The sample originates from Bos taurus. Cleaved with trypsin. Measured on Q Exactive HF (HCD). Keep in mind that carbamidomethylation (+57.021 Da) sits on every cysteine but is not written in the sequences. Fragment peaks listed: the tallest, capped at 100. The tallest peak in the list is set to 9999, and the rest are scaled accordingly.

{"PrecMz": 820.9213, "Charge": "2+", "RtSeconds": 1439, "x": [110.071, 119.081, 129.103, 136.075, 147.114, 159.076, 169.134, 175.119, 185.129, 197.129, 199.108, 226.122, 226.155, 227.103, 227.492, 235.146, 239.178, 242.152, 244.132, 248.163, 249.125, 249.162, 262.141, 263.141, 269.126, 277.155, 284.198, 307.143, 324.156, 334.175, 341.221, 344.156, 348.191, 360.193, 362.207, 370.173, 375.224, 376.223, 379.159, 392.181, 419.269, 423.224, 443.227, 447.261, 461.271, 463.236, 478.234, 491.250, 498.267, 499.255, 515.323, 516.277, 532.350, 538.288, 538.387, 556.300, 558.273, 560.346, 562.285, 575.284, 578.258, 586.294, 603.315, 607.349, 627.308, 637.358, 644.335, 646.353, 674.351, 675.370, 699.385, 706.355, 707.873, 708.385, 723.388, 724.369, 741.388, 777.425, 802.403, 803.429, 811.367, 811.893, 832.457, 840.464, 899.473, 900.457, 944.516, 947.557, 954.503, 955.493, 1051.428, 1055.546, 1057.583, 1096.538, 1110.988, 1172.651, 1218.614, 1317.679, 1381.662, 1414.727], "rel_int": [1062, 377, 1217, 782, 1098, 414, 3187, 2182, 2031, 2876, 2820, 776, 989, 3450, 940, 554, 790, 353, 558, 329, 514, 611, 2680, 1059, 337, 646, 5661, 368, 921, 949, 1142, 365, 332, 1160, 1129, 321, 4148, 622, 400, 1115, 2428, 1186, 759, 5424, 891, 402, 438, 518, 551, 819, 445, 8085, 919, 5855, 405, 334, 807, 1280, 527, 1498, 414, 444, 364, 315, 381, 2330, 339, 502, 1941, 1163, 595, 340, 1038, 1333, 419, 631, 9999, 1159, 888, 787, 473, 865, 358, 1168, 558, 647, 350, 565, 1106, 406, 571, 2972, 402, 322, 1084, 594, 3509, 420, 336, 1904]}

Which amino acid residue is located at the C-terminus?
K, lysine.

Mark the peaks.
{"y1 +K": 147.11, "y2 +T": 248.16, "y3 +N": 362.21, "y5 +PG": 516.28, "y6 +Q": 644.34, "y7 +P": 741.39, "y8 +V": 840.46, "y9 +N": 954.50, "y10 +T": 1055.55, "y11 +Y": 1218.61, "y12 +V": 1317.68, "y13 +P": 1414.73, "y13++": 707.87, "b2 +PE": 227.10, "b3 +P": 324.16, "b4 +V": 423.22, "b5 +Y": 586.29, "b8 +TNV": 900.46, "y1-H2O": 129.10, "y5-H2O": 498.27, "y5-NH3": 499.26, "y6-NH3": 627.31, "y7-H2O": 723.39, "y7-NH3": 724.37, "a2": 199.11, "internal-PGN": 269.13, "internal-PVY": 360.19, "internal-PGNT": 370.17, "internal-VYTN": 478.23, "internal-PVYTN": 575.28, "internal-PVYTNV": 674.35, "immonium Y": 136.08}

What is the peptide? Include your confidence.
1. PEPVYTNVPQPGNTK (confidence 0.99)

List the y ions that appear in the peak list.
y1, y2, y3, y5, y6, y7, y8, y9, y10, y11, y12 and y13.

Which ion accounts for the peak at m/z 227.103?
For m/z 227.103, the assignment is b2: the first 2 residues (PE), charge 1+.